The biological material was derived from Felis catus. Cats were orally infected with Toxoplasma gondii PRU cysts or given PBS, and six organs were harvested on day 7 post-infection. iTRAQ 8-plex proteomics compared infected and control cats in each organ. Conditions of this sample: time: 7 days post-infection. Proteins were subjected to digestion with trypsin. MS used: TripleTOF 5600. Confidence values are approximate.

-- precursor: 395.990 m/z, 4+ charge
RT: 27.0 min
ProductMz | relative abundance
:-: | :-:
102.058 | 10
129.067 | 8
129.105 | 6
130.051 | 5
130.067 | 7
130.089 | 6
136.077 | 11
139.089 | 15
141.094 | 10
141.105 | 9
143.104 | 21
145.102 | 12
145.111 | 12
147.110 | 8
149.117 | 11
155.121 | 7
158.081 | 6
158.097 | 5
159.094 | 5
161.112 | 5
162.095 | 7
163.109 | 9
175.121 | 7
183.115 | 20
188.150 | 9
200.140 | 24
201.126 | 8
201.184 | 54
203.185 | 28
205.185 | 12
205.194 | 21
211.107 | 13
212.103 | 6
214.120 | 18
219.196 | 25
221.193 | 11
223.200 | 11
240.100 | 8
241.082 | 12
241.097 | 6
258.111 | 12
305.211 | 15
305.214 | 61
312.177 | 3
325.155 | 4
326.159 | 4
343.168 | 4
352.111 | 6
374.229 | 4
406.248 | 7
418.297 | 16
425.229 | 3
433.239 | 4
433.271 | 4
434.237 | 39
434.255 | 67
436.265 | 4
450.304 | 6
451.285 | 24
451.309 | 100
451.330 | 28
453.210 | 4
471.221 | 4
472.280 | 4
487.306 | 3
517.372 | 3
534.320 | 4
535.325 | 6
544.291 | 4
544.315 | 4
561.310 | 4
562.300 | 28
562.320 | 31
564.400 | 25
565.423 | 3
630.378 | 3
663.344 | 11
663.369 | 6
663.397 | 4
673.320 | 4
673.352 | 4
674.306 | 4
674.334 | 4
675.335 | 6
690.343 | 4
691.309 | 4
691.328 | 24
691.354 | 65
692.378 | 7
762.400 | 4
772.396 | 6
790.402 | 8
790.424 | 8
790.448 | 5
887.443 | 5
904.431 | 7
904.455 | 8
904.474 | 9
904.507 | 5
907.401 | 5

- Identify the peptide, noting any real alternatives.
  (+304.21)-EQEVNILK(+304.21), firm, 99%

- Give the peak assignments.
  m/z 305.211: whole tag
m/z 434.255: b1
m/z 534.320: a2
m/z 562.320: b2
m/z 564.400: y2
m/z 663.369: a3
m/z 673.352: b3-H2O
m/z 674.334: b3-NH3
m/z 691.354: b3
m/z 790.424: b4
m/z 887.443: b5-NH3
m/z 904.474: b5

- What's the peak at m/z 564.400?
  The ion y2 gives the peak at m/z 564.400; it corresponds to the last 2 residues (LK), charge 1+.

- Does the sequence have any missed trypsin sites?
  None.

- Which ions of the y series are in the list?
  y2.